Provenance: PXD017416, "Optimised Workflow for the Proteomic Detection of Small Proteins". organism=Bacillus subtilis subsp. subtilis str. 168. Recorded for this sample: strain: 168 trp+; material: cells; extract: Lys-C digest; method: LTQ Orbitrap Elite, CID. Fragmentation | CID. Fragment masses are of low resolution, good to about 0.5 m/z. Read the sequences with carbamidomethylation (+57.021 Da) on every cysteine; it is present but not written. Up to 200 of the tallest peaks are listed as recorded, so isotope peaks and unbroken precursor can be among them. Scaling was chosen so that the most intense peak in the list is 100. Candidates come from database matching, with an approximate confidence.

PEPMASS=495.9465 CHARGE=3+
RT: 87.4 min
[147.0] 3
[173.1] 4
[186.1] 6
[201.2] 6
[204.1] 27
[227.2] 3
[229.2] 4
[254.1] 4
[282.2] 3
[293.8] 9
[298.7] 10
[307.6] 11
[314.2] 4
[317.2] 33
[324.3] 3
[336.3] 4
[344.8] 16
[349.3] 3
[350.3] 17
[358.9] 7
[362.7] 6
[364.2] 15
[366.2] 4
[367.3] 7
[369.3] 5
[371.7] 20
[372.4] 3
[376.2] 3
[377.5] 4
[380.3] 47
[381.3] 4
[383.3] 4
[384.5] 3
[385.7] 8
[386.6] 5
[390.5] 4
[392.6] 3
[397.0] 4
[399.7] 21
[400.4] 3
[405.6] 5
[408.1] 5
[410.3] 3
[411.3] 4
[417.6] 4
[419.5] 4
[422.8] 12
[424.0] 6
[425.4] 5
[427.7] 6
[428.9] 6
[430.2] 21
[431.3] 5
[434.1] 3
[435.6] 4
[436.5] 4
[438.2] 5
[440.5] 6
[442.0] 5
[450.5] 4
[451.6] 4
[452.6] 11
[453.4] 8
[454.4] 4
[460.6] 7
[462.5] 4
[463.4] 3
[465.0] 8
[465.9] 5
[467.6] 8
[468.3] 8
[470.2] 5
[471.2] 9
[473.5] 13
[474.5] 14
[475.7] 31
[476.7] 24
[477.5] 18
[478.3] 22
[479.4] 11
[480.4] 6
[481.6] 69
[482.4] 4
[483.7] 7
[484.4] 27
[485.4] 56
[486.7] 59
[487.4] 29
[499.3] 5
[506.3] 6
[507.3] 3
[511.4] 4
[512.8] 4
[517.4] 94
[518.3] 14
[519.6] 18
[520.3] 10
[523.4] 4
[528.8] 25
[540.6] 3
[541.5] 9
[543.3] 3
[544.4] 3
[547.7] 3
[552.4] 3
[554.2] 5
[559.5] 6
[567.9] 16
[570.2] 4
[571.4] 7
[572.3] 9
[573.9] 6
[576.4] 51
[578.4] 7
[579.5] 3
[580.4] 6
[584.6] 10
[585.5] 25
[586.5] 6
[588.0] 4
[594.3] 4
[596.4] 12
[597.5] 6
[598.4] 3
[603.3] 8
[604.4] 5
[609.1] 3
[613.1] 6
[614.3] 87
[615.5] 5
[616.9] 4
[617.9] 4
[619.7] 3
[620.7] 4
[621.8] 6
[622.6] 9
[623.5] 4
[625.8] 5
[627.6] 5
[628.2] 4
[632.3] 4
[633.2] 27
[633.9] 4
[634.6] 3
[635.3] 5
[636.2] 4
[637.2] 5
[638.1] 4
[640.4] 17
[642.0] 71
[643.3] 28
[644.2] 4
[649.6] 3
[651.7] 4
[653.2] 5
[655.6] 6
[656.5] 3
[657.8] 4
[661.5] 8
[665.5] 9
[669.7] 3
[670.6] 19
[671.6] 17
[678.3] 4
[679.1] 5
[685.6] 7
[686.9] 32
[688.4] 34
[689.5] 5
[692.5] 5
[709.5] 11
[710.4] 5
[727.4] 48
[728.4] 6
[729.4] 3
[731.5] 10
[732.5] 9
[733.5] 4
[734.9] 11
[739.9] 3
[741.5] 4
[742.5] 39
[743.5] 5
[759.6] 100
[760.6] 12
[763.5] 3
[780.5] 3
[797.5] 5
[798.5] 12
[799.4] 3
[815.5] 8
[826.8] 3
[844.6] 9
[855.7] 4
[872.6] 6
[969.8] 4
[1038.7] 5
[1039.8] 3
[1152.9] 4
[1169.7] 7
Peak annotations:
y2 +GK 204.1
y3 +L 317.2
y5 +SL 517.4
y6 +K[Carbamyl] 688.4
y6++ 344.8
y7 +A 759.6
y7++ 380.3
y8 +I 872.6
y12++ 643.3
y13++ +S 686.9
b2 +IS 201.2
b4 +ND 430.2
b6 +SP 614.3
b7 +I 727.4
b7++ 364.2
b8 +A 798.5
b8++ 399.7
b11++ +K[Carbamyl]SL 585.5
b12++ +L 642.0
b13++ +G 670.6
b11-H2O++ 576.4
b13-H2O++ 661.5
b9++ or y9++ 485.4
b10++ or y10++ 528.8
b4 iso1 431.3
y5 iso1 518.3
b6 iso1 615.5
y6 iso1 689.5
b7 iso1 728.4
y7 iso1 760.6
b8 iso1 799.4
Interpretation: ISNDSPIAK[Carbamyl]SLLGK
Probability: 0.90
Modified residues: carbamylation on K9; Calculated monoisotopic mass: 1484.8199 Da; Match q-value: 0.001; Species: Bacillus subtilis